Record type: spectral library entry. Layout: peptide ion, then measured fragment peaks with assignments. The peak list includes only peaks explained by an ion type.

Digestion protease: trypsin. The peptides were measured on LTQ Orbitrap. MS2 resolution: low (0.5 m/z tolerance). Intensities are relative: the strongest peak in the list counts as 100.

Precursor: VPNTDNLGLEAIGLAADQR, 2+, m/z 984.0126
1) 303.25 (int. 38) (y2)
2) 489.14 (int. 18) (y4)
3) 527.09 (int. 17) (b5)
4) 560.21 (int. 50) (y5)
5) 673.35 (int. 13) (y6)
6) 730.34 (int. 100) (y7)
7) 731.39 (int. 30) (y7 isotope)
8) 737.20 (int. 14) (b7-17)
9) 754.21 (int. 12) (b7)
10) 843.34 (int. 32) (y8)
11) 907.23 (int. 15) (b9-17)
12) 914.39 (int. 37) (y9)
13) 915.38 (int. 17) (y9 isotope)
14) 934.52 (int. 31) (y18^2)
15) 975.14 (int. 84) (parent-18^2)
16) 1043.43 (int. 33) (y10)
17) 1044.42 (int. 15) (y10 isotope)
18) 1053.24 (int. 12) (b10)
19) 1213.46 (int. 47) (y12)
20) 1214.48 (int. 31) (y12 isotope)
21) 1220.42 (int. 30) (b12-17)
22) 1407.45 (int. 21) (b14)
23) 1440.48 (int. 19) (y14)
Match probability: 99%

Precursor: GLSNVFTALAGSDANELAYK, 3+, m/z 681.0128
1) 310.21 (int. 31) (y2)
2) 381.28 (int. 42) (y3)
3) 471.36 (int. 35) (b5)
4) 494.47 (int. 19) (y4)
5) 569.99 (int. 33) (y11^2)
6) 618.30 (int. 31) (b6)
7) 626.62 (int. 30) (y12^2)
8) 662.06 (int. 50) (y13^2)
9) 737.62 (int. 26) (y6)
10) 776.98 (int. 27) (y15-18^2)
11) 786.12 (int. 82) (y15^2)
12) 808.59 (int. 40) (y7)
13) 831.09 (int. 69) (b17^2)
14) 835.57 (int. 20) (y16^2)
15) 857.71 (int. 65) (b18-18^2)
16) 866.32 (int. 100) (b18^2)
17) 903.63 (int. 18) (b9)
18) 936.19 (int. 69) (y18^2)
19) 939.11 (int. 29) (b19-18^2)
20) 947.97 (int. 69) (b19^2)
21) 974.39 (int. 24) (b10)
22) 1067.48 (int. 45) (y10)
23) 1068.34 (int. 19) (y10 isotope)
Match probability: 99%

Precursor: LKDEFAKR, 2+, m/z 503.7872
1) 175.07 (int. 11) (y1)
2) 242.16 (int. 10) (b2)
3) 357.15 (int. 11) (b3)
4) 447.03 (int. 39) (y7^2)
5) 494.61 (int. 26) (parent-18^2)
6) 521.34 (int. 11) (y4)
7) 650.29 (int. 26) (y5)
8) 686.20 (int. 26) (b6-18)
9) 765.28 (int. 100) (y6)
10) 766.27 (int. 36) (y6 isotope)
Match probability: 98%